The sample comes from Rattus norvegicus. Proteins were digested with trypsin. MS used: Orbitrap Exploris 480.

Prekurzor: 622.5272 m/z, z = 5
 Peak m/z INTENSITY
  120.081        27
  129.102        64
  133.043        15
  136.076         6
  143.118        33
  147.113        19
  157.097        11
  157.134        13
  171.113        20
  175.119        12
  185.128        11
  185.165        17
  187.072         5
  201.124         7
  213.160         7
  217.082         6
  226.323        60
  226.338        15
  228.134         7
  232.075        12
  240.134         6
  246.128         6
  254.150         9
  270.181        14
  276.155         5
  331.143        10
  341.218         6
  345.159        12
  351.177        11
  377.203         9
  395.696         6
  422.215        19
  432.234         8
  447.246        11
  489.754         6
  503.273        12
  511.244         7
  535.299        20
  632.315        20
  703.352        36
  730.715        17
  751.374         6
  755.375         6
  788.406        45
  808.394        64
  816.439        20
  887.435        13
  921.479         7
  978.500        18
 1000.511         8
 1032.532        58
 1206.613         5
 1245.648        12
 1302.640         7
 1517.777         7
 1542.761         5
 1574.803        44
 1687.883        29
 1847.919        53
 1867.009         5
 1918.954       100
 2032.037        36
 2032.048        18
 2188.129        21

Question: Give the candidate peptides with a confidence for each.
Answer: VNHALSEGLGVIAC[Carbamidomethyl]IGEKLDEREAGITEK
Posterior probability: 0.99
Runners-up: none found

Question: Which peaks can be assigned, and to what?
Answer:
129.102,y1-H2O
133.043,immonium C(cam)
147.113,y1
157.097,internal GV
157.134,internal AL-CO
185.128,internal AL
185.165,internal VI-CO
187.072,internal EG
201.124,internal LS
213.160,internal VI
217.082,internal SE
228.134,internal GLG
232.075,internal AC[Carbamidomethyl]
270.181,internal LGV
276.155,y2
341.218,internal GVIA
345.159,internal IAC[Carbamidomethyl]
351.177,b3
377.203,y3
395.696,b8-H2O 2+
422.215,b4
489.754,b10 2+
535.299,b5
751.374,b7
808.394,b8
921.479,b9
978.500,b10
1032.532,y9
1517.777,y13
1574.803,y14
1687.883,y15
1847.919,y16
1918.954,y17
2032.037,y18
2188.129,y20
Apparently also in the isolation window: AVC[Carbamidomethyl]MLSNTTAIAEAWAR, charge 3, m/z 622.31; its peaks: b2 171.113, y1 175.119, b3 331.143, y3 432.234, y4 503.273, y5 632.315, y6 703.352, y7 816.439